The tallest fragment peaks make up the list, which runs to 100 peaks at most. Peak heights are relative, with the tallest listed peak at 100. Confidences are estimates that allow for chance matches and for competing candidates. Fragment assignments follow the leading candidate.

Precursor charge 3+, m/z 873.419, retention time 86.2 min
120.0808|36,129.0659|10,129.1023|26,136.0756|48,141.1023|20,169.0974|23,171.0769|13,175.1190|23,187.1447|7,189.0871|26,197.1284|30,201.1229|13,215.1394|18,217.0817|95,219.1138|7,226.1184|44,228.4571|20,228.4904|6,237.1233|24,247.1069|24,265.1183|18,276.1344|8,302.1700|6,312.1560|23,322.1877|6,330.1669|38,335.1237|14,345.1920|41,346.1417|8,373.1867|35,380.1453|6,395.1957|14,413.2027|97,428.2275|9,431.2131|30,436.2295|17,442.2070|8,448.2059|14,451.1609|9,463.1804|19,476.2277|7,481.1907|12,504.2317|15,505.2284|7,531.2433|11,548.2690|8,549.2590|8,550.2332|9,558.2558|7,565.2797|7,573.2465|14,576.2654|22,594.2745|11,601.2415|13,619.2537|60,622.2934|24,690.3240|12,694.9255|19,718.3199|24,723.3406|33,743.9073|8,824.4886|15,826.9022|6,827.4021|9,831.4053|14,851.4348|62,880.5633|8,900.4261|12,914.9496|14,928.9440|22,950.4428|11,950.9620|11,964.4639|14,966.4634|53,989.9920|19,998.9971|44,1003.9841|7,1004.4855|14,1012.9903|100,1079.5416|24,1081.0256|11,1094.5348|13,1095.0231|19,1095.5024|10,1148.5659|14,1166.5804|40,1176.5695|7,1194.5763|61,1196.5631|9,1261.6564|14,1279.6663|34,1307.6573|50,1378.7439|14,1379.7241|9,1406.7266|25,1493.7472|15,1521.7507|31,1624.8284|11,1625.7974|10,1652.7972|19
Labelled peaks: 175.1190 = y1 +R, 322.1877 = y2 +F, 436.2295 = y3 +N, 622.2934 = y5 +GE, 723.3406 = y6 +T, 851.4348 = y7 +K, 1079.5416 = y9 +ID, 1194.5763 = y10 +S(+27.99), 1307.6573 = y11 +I, 1406.7266 = y12 +V, 1521.7507 = y13 +D, 826.9022 = y14++ +M, 900.4261 = y15++ +F, 928.9440 = y16++ +G, 964.4639 = y17++ +A, 1012.9903 = y18++ +P, 217.0817 = b2 +TD, 330.1669 = b3 +I, 431.2131 = b4 +T, 594.2745 = b5 +Y, 966.4634 = b9, 1652.7972 = b15, 1176.5695 = y10-H2O, 1003.9841 = y18-H2O++, 1004.4855 = y18-NH3++, 312.1560 = b3-H2O, 413.2027 = b4-H2O, 576.2654 = b5-H2O, 189.0871 = a2, 302.1700 = a3, 129.0659 = int. AG, 141.1023 = int. PA-CO, 169.0974 = int. PA, 187.1447 = int. IT-CO, 197.1284 = int. IT-H2O, 215.1394 = int. IT, 226.1184 = int. PAG, 237.1233 = int. TY-CO, 247.1069 = int. TY-H2O, 265.1183 = int. TY, 276.1344 = int. AGF, 346.1417 = int. MDV, 373.1867 = int. PAGF, 451.1609 = int. GFMD, 619.2537 = int. PAGFMD, 120.0808 = F immonium, 136.0756 = Y immonium, 827.4021 = y14++ 13C
Proposed peptide: TDITYPAGFMDVIS(+27.99)IDKTGENFR
Confidence in the match: probable, 85%
Other possibilities: anything else (outside chance, 15%)
Modified residues: formylation on S14
Formula: C116H176N28O39S
Theoretical neutral mass: 2617.2370 Da
Intensity explained: 65%
Cleavages seen: 20 of 22
From protein: Small ribosomal subunit protein eS4, X isoform (RPS4X, P62701)
Protein's organism: Homo sapiens
Measured neutral mass: 2617.235 Da

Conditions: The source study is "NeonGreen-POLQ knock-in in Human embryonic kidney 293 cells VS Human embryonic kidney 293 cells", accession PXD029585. The sample was obtained from Homo sapiens. The sample: strain: HEK-293T; material: nuclear extract; extract: mNeonGreen-Trap immunoprecipitation. The digestion used trypsin. Setup: Orbitrap Exploris 480, HCD.